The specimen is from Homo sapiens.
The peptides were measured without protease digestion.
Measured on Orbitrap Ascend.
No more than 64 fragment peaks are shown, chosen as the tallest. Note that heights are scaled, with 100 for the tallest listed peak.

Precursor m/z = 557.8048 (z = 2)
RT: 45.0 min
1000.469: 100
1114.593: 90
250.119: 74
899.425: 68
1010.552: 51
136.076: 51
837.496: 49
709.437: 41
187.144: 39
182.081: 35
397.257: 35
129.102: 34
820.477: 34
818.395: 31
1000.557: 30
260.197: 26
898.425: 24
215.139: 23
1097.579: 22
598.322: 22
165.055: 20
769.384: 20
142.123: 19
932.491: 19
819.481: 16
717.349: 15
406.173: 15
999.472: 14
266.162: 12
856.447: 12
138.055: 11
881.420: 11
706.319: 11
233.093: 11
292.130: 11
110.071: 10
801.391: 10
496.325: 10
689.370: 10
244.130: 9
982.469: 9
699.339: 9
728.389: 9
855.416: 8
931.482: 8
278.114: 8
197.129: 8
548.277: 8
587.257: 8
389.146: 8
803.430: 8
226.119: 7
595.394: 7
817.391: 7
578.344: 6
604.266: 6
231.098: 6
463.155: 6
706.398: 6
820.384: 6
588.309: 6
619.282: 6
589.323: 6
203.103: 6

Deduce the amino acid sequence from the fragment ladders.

From precursor m/z 557.8048 and charge 2+, the neutral mass comes to 1113.595 Da.

The y ions, taken from the C-terminus, build up from water plus a proton (19.018):
y2 260.197: +241.179 = tentatively K + L/I, order unknown
y3 397.257: +137.060 = H
y4 496.325: +99.068 = V
y5 595.394: +99.069 = V
y6 709.437: +114.043 = N
y7 837.496: +128.059 = Q
y8 1000.557: +163.061 = Y
Intact peptide (MH+) less the final y ion: 114.05 = N

b ladder as read from the N-terminus, with a proton (1.007) as the base:
b2 278.114: +277.107 = tentatively N + Y, order unknown
b3 406.173: +128.059 = Q
b5 619.282: +213.109 = tentatively G + R, or N + V, order unknown
b7 855.416: +236.134 = tentatively H + V, order unknown
The gap from the last b ion to the whole peptide (MH+, less water) is 241.18, which corresponds to tentatively K + L/I, order unknown

Reading, N- to C-terminus: NYQNVVH[241.179] (unresolved stretches are given as masses).

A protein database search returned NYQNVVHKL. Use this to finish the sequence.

KL weighs 241.179, for the gap of 241.179.
Total: 1113.593 Da calculated, 1113.595 Da from the precursor.

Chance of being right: 99%
Fragment assignments: a2 = 250.119; immonium Y = 136.076; y7 = 837.496; y6 = 709.437; y3 = 397.257; y8 = 1000.557; y2 = 260.197; b3 = 406.173; immonium H = 110.071; y4 = 496.325; b7 = 855.416; b2 = 278.114; b3-17 = 389.146; y5 = 595.394; b5 = 619.282